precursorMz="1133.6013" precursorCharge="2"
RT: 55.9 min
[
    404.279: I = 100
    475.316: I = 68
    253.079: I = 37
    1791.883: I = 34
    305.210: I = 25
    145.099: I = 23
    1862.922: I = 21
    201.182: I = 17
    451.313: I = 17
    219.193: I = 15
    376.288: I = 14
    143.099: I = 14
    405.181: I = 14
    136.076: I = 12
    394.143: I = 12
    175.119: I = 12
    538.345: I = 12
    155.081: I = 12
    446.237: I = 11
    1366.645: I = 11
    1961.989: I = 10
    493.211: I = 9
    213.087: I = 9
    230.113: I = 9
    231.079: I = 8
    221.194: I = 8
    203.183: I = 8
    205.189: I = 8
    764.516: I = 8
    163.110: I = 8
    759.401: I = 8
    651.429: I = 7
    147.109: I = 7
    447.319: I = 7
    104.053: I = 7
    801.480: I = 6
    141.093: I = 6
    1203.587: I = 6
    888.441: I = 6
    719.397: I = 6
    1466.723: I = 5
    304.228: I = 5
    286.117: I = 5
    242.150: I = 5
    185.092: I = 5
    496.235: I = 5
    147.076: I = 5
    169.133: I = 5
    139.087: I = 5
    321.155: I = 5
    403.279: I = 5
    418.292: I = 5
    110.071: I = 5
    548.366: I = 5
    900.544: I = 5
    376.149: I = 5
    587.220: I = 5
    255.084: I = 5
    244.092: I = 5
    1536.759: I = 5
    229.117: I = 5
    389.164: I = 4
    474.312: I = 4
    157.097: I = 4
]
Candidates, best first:
  [+304.2054]-VAPSAAVYSVEEALEAAER - 0.99
Modified residues: an iTRAQ 8-plex tag on the N-terminus; Precursor error: +3.7 ppm; Intensity explained: 47%; Bonds covered: 10 of 18; Protein's organism: Penaeus vannamei; Observed mass: 2265.188 Da; Order not shown by the fragments: P3-A5, S9-E11, A13-E15, A16-E18
Peak identities:
[
    404.279: I = 100 b1
    475.316: I = 68 b2
    253.079: I = 37 n/a
    1791.883: I = 34 y17
    305.210: I = 25 n/a
    145.099: I = 23 n/a
    1862.922: I = 21 y18
    201.182: I = 17 n/a
    451.313: I = 17 n/a
    219.193: I = 15 n/a
    376.288: I = 14 a1
    143.099: I = 14 n/a
    405.181: I = 14 n/a
    136.076: I = 12 imm Y
    394.143: I = 12 n/a
    175.119: I = 12 y1
    538.345: I = 12 n/a
    155.081: I = 12 n/a
    446.237: I = 11 y4
    1366.645: I = 11 y12
    1961.989: I = 10 n/a
    493.211: I = 9 n/a
    213.087: I = 9 n/a
    230.113: I = 9 internal-SAA
    231.079: I = 8 n/a
    221.194: I = 8 n/a
    203.183: I = 8 n/a
    205.189: I = 8 n/a
    764.516: I = 8 n/a
    163.110: I = 8 n/a
    759.401: I = 8 y7
    651.429: I = 7 n/a
    147.109: I = 7 n/a
    447.319: I = 7 a2
    104.053: I = 7 n/a
    801.480: I = 6 b6
    141.093: I = 6 n/a
    1203.587: I = 6 y11
    888.441: I = 6 y8
    719.397: I = 6 n/a
    1466.723: I = 5 n/a
    304.228: I = 5 n/a
    286.117: I = 5 n/a
    242.150: I = 5 internal-AAV
    185.092: I = 5 internal-PS
    496.235: I = 5 n/a
    147.076: I = 5 n/a
    169.133: I = 5 n/a
    139.087: I = 5 n/a
    321.155: I = 5 n/a
    403.279: I = 5 n/a
    418.292: I = 5 n/a
    110.071: I = 5 n/a
    548.366: I = 5 n/a
    900.544: I = 5 b7
    376.149: I = 5 n/a
    587.220: I = 5 n/a
    255.084: I = 5 n/a
    244.092: I = 5 n/a
    1536.759: I = 5 y14
    229.117: I = 5 internal-VE
    389.164: I = 4 n/a
    474.312: I = 4 n/a
    157.097: I = 4 internal-PS-CO
]

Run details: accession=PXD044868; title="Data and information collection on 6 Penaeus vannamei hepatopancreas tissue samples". The sample comes from Penaeus vannamei. The proteins had been digested by trypsin. These spectra were measured on Q Exactive HF.